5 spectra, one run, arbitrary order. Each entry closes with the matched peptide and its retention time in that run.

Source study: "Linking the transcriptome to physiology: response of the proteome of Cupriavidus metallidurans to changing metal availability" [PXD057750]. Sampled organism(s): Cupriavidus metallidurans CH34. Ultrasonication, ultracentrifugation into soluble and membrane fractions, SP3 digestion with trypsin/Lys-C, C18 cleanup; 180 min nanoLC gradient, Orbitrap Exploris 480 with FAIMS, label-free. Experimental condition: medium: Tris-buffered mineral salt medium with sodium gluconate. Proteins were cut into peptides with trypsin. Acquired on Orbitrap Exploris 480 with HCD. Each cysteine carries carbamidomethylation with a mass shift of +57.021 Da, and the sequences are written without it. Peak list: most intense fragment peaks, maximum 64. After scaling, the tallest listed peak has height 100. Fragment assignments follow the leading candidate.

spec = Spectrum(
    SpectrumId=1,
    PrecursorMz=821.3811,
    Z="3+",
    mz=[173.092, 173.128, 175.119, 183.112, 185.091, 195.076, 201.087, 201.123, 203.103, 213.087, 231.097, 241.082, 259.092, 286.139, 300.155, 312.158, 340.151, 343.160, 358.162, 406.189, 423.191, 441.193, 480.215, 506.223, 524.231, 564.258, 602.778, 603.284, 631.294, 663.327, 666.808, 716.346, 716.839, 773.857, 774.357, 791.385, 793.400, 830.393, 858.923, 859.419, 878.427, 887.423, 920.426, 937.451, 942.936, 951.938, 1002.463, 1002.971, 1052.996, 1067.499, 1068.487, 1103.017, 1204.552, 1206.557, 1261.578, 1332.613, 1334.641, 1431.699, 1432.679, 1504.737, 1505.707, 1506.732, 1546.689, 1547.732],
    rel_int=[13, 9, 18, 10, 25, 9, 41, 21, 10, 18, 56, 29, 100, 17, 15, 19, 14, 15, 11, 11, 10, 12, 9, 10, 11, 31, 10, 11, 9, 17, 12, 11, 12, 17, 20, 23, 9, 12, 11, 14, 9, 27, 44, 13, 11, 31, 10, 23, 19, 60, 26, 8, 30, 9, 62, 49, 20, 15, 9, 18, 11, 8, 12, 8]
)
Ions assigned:
173.13,internal VT-28
175.12,y1
183.11,internal VT-18
185.09,internal TT-18
201.12,internal VT
203.10,internal TT
231.10,a2
241.08,b2-18
259.09,b2
286.14,internal GLD
340.15,b3-18
343.16,internal GGLD
358.16,b3
406.19,y3
441.19,b4-18
564.26,y5
602.78,y10^2
603.28,y10^2 13C
631.29,y11^2
663.33,y6
666.81,y12^2
716.35,y13^2
773.86,y14^2
774.36,y7-17
791.39,y7
830.39,y15^2
858.92,y16^2
859.42,y16^2 13C
878.43,y17-18^2
887.42,y17^2
920.43,y8
942.94,y18-18^2
951.94,y18^2
1002.46,y19^2
1002.97,y19^2 13C
1053.00,y20^2
1067.50,y9
1204.55,y10
1261.58,y11
1332.61,y12
1431.70,y13
1546.69,y14
Candidate sequences:
1. EEVTTEGGLDVAGHFEQVSAACR (confidence 99%)
tR = 82.7 min

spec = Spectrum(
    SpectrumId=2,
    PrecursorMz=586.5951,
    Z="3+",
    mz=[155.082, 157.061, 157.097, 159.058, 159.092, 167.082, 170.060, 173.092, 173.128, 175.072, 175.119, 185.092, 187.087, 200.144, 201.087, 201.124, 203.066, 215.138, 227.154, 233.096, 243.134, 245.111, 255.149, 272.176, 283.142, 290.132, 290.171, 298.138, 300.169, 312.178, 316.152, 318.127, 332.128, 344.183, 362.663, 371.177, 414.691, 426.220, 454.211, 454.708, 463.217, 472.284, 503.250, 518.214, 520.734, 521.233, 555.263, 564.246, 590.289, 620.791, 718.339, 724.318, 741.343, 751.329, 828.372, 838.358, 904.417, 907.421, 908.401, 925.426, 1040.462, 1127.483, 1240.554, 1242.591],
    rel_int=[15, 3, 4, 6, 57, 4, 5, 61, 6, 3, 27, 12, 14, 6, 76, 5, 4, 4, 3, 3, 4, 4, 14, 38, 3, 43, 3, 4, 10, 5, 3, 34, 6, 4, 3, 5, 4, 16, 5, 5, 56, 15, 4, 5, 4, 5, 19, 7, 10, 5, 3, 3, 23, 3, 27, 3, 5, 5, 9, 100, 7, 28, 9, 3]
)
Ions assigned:
157.10,internal PS-28
159.09,immonium W
167.08,internal PS-18
173.09,a2
173.13,internal IS-28
175.07,internal SD-28
175.12,y1
185.09,internal PS
201.09,b2
201.12,internal IS
203.07,internal SD
272.18,internal WI-28
290.13,internal MW-28
298.14,internal ISD-18
300.17,internal WI
312.18,y2
316.15,internal ISD
318.13,internal MW
332.13,b3
362.66,y5-17^2
371.18,y5^2
414.69,y6^2
426.22,y3
454.21,y7-18^2
454.71,y7-17^2
463.22,y7^2
520.73,y8^2
521.23,y8^2 13C
555.26,y4
564.25,y9^2
620.79,y10^2
724.32,y5-17
741.34,y5
828.37,y6
907.42,y7-18
908.40,y7-17
925.43,y7
1040.46,y8
1127.48,y9
Candidate sequences:
1. AEMWISDPSWENHR (confidence 99%)
tR = 78.0 min

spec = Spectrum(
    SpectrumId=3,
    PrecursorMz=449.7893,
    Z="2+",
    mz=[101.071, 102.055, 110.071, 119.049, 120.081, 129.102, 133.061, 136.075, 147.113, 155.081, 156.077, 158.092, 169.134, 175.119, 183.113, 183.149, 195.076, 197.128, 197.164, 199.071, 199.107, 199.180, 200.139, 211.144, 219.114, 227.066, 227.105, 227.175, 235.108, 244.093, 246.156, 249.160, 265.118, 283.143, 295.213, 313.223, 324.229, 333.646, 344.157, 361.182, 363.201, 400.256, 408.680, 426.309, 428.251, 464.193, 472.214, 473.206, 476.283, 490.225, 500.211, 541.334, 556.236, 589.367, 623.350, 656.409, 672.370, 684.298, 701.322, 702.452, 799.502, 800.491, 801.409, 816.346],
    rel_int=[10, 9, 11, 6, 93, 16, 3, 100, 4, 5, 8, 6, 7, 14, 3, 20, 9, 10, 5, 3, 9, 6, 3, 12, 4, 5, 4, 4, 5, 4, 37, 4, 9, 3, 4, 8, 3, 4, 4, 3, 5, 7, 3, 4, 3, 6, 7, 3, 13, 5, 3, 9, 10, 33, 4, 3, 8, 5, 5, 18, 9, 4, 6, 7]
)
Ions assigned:
158.09,y1-17
169.13,a2
175.12,y1
197.13,b2
363.20,y3
400.26,y7^2
476.28,y4
589.37,y5
702.45,y6
799.50,y7
Candidate sequences:
1. VPIILTSR (confidence 99%)
tR = 62.0 min

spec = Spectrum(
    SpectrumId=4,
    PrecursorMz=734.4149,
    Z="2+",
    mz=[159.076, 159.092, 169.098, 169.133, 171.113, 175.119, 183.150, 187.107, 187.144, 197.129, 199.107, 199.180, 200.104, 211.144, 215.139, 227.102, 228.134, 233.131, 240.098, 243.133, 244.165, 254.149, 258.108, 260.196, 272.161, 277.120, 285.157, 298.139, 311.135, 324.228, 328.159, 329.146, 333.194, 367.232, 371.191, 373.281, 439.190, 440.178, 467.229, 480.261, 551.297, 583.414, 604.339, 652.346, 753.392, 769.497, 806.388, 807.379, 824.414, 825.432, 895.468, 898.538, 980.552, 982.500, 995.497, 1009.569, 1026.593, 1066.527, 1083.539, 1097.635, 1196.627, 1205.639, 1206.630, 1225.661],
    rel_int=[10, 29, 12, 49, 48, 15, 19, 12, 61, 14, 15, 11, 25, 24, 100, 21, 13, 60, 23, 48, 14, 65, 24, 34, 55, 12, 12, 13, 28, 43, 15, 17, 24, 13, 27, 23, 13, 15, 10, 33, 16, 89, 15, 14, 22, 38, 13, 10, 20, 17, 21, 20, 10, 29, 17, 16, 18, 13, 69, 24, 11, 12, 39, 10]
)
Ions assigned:
159.09,immonium W
215.14,a2
243.13,b2
260.20,y2
311.14,internal EQA-18
324.23,internal PLL
328.16,internal QAQ
329.15,internal EQA
371.19,b3
373.28,y3
583.41,y5
604.34,y10-18^2
769.50,y6
898.54,y7
1009.57,y8-17
1026.59,y8
1097.64,y9
Candidate sequences:
1. LEQAQEWPLLIK (confidence 99%)
Apparently also in the isolation window: GITITSAATTAFWK, 2+, precursor 734.40. Ions: b2 171.11, b3 272.16, y2 333.19, y3 480.26, y4 551.30, y5 652.35, y6 753.39, y8 895.47, y9 982.50, y10 1083.54, y11 1196.63
tR = 111.1 min

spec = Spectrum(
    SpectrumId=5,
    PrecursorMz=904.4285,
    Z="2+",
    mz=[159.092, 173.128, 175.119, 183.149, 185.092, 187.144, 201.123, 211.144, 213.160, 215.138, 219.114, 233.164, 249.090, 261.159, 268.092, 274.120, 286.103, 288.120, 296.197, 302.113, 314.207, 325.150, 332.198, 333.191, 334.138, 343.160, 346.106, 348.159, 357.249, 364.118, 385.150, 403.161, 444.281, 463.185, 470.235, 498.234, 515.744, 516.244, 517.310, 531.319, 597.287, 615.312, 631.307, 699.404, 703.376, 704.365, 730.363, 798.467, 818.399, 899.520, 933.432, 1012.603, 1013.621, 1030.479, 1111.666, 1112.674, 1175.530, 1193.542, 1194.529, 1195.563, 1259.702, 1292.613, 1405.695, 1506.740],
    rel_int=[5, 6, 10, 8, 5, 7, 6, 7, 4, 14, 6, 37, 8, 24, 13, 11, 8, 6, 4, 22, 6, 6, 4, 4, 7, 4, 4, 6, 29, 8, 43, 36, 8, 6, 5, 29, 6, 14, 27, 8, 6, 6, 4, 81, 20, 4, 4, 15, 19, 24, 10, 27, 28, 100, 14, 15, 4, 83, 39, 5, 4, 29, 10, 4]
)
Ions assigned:
159.09,immonium W
175.12,y1
187.14,internal TL-28
213.16,internal LV
215.14,internal TL
274.12,a2
296.20,internal TLV-18
302.11,b2
314.21,internal TLV
333.19,y3
385.15,b3-18
403.16,b3
498.23,b4-18
515.74,y10^2
516.24,b4
517.31,y5
615.31,b5
703.38,y7
818.40,y8
933.43,y9
1030.48,y10
1175.53,y11-18
1193.54,y11
1292.61,y12
1405.70,y13
1506.74,y14
Candidate sequences:
1. DWTLVYPDDADLATGR (confidence 99%)
Apparently also in the isolation window: LFADTM[Oxidation]VLTVPASSPIK, 2+, precursor 903.49. Ions: b2 261.16, b3 332.20, y3 357.25, y4 444.28, y7 699.40, y8 798.47, y9 899.52, y10 1012.60, y11 1111.67
tR = 112.5 min